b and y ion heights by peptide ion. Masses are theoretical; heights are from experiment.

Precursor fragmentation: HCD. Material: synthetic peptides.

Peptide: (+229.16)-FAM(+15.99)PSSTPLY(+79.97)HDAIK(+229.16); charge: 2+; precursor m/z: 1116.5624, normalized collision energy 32
376.276 869 y1
377.239 310 b1
448.276 500 b2
489.360 240 y2
560.397 999 y3
595.311 659 b3
633.328 80 y8++
675.424 240 y4
779.396 80 b5
812.483 250 y5
819.411 130 y12++
836.868 80 b12++
866.428 60 b6
872.386 140 b13++
928.447 120 y14++
928.928 70 b14++
967.476 200 b7
1265.649 470 y8
1366.697 100 y9
1540.761 70 y11
1637.814 320 y12
1672.728 140 b12
1856.849 90 b14

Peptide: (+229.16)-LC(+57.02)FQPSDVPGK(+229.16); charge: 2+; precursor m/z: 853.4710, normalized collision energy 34
343.254 270 b1
376.276 180 y1
433.297 50 y2
503.285 270 b2
530.350 999 y3
629.418 420 y4
650.353 180 b3
744.445 40 y5
778.412 460 b4
831.477 40 y6
928.530 320 y7
962.497 20 b6
1056.589 20 y8
1077.524 270 b7
1176.592 100 b8
1203.657 30 y9
1363.688 30 y10

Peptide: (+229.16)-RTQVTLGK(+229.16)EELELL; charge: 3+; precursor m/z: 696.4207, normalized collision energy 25
132.102 250 y1
245.186 624 y2
357.727 125 b4++
408.250 187 b5++
464.793 250 b6++
671.932 187 b8++
687.408 187 y10++
736.453 250 b9++
800.972 250 y12++
857.517 312 b11++
922.038 999 b12++
978.580 250 b13++

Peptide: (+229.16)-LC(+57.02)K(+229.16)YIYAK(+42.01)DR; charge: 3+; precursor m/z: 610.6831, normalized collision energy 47
175.119 999 y1
290.146 80 y2
343.254 250 b1
430.775 270 b3++
460.251 70 y3
503.285 140 b2
512.307 370 b4++
531.289 130 y4
568.849 190 b5++
650.380 90 b6++
685.899 20 b7++
694.352 160 y5
744.398 30 y9++
807.436 100 y6
860.543 20 b3
970.499 100 y7
1023.606 20 b4

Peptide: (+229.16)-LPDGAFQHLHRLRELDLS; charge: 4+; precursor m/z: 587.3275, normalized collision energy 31
106.050 258 y1
110.071 129 H immonium
219.134 64 y2
343.254 451 b1
463.597 97 y11+++
501.291 64 y8++
506.283 97 y12+++
548.293 97 b8++
555.334 548 b3
569.820 226 y9++
578.985 97 y14+++
597.992 322 y15+++
604.835 32 b9++
612.355 741 b4
626.362 290 y10++
634.022 32 b14+++
668.685 64 y17+++
683.393 806 b5
694.891 774 y11++
710.059 999 b16+++
747.753 387 b17+++
751.415 64 b11++
758.921 741 y12++
830.461 129 b6
832.455 451 y13++
867.974 64 y14++
896.484 97 y15++
953.998 32 y16++
958.520 64 b7

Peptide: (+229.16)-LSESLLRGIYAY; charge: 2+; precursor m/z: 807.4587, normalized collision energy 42
182.081 170 y1
253.118 130 y2
343.254 370 b1
416.182 30 y3
430.286 160 b2
514.819 190 b7++
543.329 110 b8++
559.329 340 b3
599.871 80 b9++
646.361 739 b4
681.403 150 b10++
716.922 70 b11++
742.388 130 y6
759.445 999 b5
855.472 110 y7
872.529 430 b6
968.556 100 y8
1055.588 310 y9
1184.631 90 y10
1271.663 440 y11

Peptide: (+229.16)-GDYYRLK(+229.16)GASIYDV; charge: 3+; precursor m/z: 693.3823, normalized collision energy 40
118.086 227 y1
233.113 420 y2
287.192 68 b1
396.177 68 y3
402.219 999 b2
442.727 148 b5++
499.269 34 b6++
541.308 45 y8++
565.282 363 b3
728.345 125 b4
741.927 170 b9++
785.443 488 b10++
838.964 170 y12++
841.985 170 b11++
981.030 79 b13++
997.530 91 b6

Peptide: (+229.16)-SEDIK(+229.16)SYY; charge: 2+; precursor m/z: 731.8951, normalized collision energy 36
317.202 120 b1
446.245 160 b2
516.310 210 b5++
559.827 200 b6++
561.272 999 b3
641.358 180 b7++
674.356 260 b4
789.434 230 y4
902.518 450 y5
1017.545 100 y6
1146.588 90 y7

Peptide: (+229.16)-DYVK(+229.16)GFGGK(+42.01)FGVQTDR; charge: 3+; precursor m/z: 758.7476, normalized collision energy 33
175.119 999 y1
290.146 50 y2
345.197 390 b1
391.194 80 y3
482.797 240 b4++
508.260 160 b2
511.308 160 b5++
519.252 70 y4
584.842 310 b6++
607.329 140 b3
613.353 160 b7++
618.321 20 y5
641.863 90 b8++
675.342 160 y6
726.916 500 b9++
800.450 270 b10++
822.410 160 y7
828.961 390 b11++
834.457 180 y13++
878.495 250 b12++
883.991 80 y14++
942.525 140 b13++
964.587 20 b4
965.523 270 y15++
992.516 40 y8
1049.537 80 y9
1050.562 509 b15++
1106.559 150 y10
1253.627 30 y11
1310.649 90 y12

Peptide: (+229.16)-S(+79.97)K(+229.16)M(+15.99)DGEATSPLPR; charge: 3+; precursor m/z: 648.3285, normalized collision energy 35
175.119 669 y1
241.658 40 y4++
272.172 280 y2
377.717 110 b2++
385.256 40 y3
397.169 200 b1
482.309 370 y4
508.748 220 b4++
569.341 310 y5
601.780 120 b6++
670.388 260 y6
741.425 430 y7
773.908 70 y12++
870.468 80 y8
927.489 999 y9
1042.516 120 y10

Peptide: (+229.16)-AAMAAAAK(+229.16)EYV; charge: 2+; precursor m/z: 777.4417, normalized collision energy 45
281.150 10 y2
301.207 949 b1
372.244 999 b2
503.285 689 b3
572.849 50 b8++
574.322 629 b4
637.371 30 b9++
645.359 549 b5
716.396 340 b6
767.450 80 y4
787.433 140 b7
838.487 60 y5
909.524 40 y6
980.561 30 y7
1051.599 20 y8

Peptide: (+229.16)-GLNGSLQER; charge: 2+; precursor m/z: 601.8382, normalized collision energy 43
175.119 999 y1
287.192 370 b1
304.162 100 y2
400.276 230 b2
432.220 80 y3
514.319 230 b3
545.304 70 y4
571.340 360 b4
632.336 50 y5
658.372 859 b5
689.358 140 y6
771.456 250 b6
803.401 130 y7
899.515 100 b7
916.485 60 y8